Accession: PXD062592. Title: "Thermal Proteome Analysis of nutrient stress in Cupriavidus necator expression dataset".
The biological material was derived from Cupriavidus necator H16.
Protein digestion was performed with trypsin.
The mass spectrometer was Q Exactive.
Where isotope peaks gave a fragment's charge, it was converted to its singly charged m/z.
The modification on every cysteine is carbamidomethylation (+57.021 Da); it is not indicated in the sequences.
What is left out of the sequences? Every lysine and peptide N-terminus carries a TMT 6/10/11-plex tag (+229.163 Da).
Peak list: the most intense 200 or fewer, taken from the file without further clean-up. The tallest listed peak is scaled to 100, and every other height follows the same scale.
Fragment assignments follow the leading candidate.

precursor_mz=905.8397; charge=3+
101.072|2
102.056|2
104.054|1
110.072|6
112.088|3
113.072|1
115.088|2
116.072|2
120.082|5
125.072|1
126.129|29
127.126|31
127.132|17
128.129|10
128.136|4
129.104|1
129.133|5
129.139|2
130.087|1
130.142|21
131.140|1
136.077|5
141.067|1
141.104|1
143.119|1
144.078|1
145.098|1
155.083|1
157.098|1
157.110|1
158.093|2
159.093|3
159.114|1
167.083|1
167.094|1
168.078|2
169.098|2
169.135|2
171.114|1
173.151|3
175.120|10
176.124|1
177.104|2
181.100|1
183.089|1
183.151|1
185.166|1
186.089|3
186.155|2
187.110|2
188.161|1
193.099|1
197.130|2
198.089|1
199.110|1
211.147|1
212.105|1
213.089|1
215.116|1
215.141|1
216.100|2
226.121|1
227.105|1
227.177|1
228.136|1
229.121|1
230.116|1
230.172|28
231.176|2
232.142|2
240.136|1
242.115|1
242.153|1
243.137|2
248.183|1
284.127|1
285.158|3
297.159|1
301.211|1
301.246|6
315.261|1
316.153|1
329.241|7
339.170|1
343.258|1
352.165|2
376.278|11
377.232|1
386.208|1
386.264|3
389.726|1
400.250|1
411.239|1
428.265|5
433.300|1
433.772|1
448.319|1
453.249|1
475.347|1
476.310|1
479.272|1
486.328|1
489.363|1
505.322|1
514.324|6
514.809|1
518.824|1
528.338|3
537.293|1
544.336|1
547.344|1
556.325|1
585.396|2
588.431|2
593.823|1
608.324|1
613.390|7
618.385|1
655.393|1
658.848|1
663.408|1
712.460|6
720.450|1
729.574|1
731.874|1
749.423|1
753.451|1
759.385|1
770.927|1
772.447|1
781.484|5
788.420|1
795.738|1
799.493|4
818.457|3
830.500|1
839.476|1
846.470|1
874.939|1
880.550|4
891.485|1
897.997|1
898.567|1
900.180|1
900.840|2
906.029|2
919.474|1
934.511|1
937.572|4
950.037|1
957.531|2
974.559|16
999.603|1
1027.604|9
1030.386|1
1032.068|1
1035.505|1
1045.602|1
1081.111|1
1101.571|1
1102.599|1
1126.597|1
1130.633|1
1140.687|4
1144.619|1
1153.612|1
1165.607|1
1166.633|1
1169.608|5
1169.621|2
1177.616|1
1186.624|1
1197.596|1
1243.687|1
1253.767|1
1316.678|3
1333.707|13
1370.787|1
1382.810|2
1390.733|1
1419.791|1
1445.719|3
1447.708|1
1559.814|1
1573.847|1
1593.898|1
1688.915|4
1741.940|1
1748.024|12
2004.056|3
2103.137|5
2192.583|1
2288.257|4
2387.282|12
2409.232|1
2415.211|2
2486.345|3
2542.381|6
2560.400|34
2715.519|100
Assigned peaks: 175.120 (y1 +R); 232.142 (y2 +G); 428.265 (y4 +PV); 556.325 (y5 +Q); 655.393 (y6 +V); 818.457 (y7 +Y); 974.559 (y8 +R); 593.823 (y10^2+ +PD); 1333.707 (y11 +F); 731.874 (y12^2+ +E); 788.420 (y13^2+ +I); 1688.915 (y14 +L); 2004.056 (y17 +SVE); 2103.137 (y18 +V); 2387.282 (y21 +GQV); 329.241 (b1 +V); 386.264 (b2 +G); 514.324 (b3 +Q); 613.390 (b4 +V); 712.460 (b5 +V); 799.493 (b6 +S); 898.567 (b7 +V); 1027.604 (b8 +E); 1140.687 (b9 +L); 1253.767 (b10 +I); 1382.810 (b11 +E); 2288.257 (b18); 157.110 (y1-H2O); 158.093 (y1-NH3); 215.116 (y2-NH3); 411.239 (y4-NH3); 957.531 (y8-NH3); 479.272 (y8-NH3^2+); 1169.608 (y10-NH3); 1316.678 (y11-NH3); 658.848 (y11-NH3^2+); 1445.719 (y12-NH3); 781.484 (b6-H2O); 880.550 (b7-H2O); 301.246 (a1); 486.328 (a3); 585.396 (a4); 999.603 (a8); 2715.519 (precursor); 285.158 (internal GQV); 316.153 (internal SVE); 759.385 (internal PDRYVQ); 101.072 (imm. Q); 102.056 (imm. E); 112.088 (imm. R-NH3); 120.082 (imm. F); 136.077 (imm. Y); 230.172 (tag ion); 126.129 (reporter); 127.126 (reporter); 127.132 (reporter); 128.129 (reporter); 128.136 (reporter); 129.133 (reporter); 129.139 (reporter); 130.142 (reporter); 131.140 (reporter); 176.124 (y1 isotope); 231.176 (tag ion isotope)
Potential peptides: {"VGQVVSVELIEFPDRYVQPVGR": 0.99}
Mods: only the fixed ones
Monoisotopic mass: 2714.4958 Da
Error: +0.5 ppm
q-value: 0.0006
Residues the ladder does not order: P13-D14, P19-V20